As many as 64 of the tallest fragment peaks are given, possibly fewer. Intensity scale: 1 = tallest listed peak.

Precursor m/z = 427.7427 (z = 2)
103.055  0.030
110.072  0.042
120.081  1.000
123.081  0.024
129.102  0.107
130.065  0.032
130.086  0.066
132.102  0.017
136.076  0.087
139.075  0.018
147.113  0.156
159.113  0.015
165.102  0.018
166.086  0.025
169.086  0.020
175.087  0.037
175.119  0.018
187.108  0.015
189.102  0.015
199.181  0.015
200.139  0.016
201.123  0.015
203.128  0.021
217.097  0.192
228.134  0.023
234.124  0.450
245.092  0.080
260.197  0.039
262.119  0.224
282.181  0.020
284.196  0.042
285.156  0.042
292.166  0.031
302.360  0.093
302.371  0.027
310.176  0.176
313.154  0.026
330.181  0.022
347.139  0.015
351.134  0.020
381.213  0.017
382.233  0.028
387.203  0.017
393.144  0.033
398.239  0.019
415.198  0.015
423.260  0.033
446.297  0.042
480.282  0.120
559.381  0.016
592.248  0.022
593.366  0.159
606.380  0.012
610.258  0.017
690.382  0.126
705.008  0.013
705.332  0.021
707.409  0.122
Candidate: FNLGLYK (prob. 99%)
Modifications: none | Measured neutral mass: 853.471 Da
Matched peaks: 120.081 [imm(F)] | 129.102 [y1-H2O+] | 130.086 [y1-NH3+] | 136.076 [imm(Y)] | 147.113 [y1+] | 200.139 [internal-NL-CO] | 228.134 [internal-NL] | 234.124 [a2+] | 245.092 [b2-NH3+] | 262.119 [b2+] | 284.196 [internal-LGL] | 285.156 [internal-NLG] | 292.166 [y2-H2O+] | 310.176 [y2+] | 398.239 [internal-NLGL] | 415.198 [b4-NH3+] | 423.260 [y3+] | 480.282 [y4+] | 593.366 [y5+] | 690.382 [y6-NH3+] | 707.409 [y6+]

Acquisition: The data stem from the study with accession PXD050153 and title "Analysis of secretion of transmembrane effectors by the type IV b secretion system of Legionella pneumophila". This sample is of Legionella pneumophila origin. Digestion of the proteins employed trypsin. MS2 spectra: HCD, acquired on Q Exactive.